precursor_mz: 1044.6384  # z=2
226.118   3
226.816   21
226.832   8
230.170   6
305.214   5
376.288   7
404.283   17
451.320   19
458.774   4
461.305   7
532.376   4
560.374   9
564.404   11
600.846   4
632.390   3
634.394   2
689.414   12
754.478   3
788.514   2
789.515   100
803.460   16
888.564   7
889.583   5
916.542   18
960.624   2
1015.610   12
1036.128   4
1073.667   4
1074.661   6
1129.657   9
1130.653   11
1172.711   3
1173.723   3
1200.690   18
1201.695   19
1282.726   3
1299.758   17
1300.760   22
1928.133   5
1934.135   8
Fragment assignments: {"y1": 451.320, "y2": 564.404, "y4": 789.515, "y7": 1073.667, "b1": 404.283, "b2": 461.305, "b3": 560.374, "b4": 689.414, "b5": 803.460, "b6": 916.542, "b7": 1015.610, "b8": 1129.657, "b9": 1200.690, "b10": 1299.758, "b10-NH3": 1282.726, "a1": 376.288, "a3": 532.376, "p-NH3++": 1036.128, "int(PQ)": 226.118, "cleaved tag": 305.214, "b8 M+1": 1130.653, "b9 M+1": 1201.695, "b10 M+1": 1300.760}
Leading candidate: [+304.2071]-VGVENLVNAVPQLK[+304.2071] 0.99
Monoisotopic mass: 2087.2600 Da | Bond coverage: 12 of 13 | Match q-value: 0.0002

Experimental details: Enzyme: trypsin. Analysis was carried out on Orbitrap Fusion Lumos.